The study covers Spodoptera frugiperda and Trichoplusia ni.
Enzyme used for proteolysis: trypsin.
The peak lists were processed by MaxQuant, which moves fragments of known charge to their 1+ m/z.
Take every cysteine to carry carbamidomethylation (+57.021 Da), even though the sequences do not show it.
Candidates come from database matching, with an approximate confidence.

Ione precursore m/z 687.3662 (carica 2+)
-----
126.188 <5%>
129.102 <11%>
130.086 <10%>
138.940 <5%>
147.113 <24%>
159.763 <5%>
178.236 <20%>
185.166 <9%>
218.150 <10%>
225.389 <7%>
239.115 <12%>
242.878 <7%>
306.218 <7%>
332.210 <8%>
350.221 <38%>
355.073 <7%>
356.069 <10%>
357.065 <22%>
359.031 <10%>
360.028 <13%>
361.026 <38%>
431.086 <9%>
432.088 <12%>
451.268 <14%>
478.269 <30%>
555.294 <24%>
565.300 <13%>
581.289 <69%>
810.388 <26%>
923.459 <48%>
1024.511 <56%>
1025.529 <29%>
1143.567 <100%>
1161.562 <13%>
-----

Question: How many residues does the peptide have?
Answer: Peptide length = 12 residues.

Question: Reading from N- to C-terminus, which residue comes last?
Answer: Residue: lysine (K).

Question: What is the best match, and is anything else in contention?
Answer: {"VIHTIMNSPYAK": 0.99}

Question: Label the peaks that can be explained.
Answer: y1-H2O at 129.102 | y1-NH3 at 130.086 | y1 at 147.113 | a2 at 185.166 | y2 at 218.150 | int(HT) at 239.115 | b3-H2O at 332.210 | b3 at 350.221 | b4 at 451.268 | y4 at 478.269 | y5 at 565.300 | y10^2+ at 581.289 | y7 at 810.388 | y8 at 923.459 | y9 at 1024.511 | y10-H2O at 1143.567 | y10 at 1161.562

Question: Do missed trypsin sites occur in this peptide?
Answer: No missed cleavages.

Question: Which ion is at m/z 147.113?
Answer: m/z 147.113 is identified as y1, representing the last residue (K), charge 1+.

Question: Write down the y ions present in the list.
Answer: y1, y2, y4, y5, y7, y8, y9 and y10.